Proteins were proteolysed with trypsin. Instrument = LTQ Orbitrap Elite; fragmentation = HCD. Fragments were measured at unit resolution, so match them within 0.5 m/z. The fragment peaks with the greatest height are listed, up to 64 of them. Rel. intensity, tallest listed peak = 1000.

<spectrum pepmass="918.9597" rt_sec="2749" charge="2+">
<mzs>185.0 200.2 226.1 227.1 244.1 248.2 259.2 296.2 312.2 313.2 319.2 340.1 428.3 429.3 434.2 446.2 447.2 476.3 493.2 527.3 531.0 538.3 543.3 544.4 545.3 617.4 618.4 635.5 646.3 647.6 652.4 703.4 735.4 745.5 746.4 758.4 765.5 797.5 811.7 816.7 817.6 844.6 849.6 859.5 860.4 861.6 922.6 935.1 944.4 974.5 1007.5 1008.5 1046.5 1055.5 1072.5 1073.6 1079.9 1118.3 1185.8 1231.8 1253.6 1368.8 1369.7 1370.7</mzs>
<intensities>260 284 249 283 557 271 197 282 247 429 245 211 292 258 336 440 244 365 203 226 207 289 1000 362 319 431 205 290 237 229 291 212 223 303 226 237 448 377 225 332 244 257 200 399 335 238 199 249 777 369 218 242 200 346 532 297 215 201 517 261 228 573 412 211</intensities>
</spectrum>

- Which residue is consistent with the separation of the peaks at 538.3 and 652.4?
  A gap of 114.1 fits asparagine (N), residue mass 114.0.

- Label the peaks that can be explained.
  m/z 248.2: y2
m/z 319.2: y3
m/z 434.2: y4
m/z 797.5: y7
m/z 944.4: y8
m/z 1072.5: y9
m/z 1185.8: y10
m/z 296.2: b3
m/z 538.3: b5
m/z 652.4: b6
m/z 765.5: b7
m/z 635.5: b6-NH3
m/z 1073.6: y9 iso1

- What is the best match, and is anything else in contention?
  (pyro)-QIAQNNIQFYTVDATK
Confidence: 99%

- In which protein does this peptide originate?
  Pyruvate:ferredoxin oxidoreductase (Ccel_1164, B8I021, Ruminiclostridium cellulolyticum), residues 531 to 546.

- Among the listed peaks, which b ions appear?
  b3, b5, b6 and b7.

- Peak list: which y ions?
  y2, y3, y4, y7, y8, y9 and y10.

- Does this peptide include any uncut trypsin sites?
  Count: 0.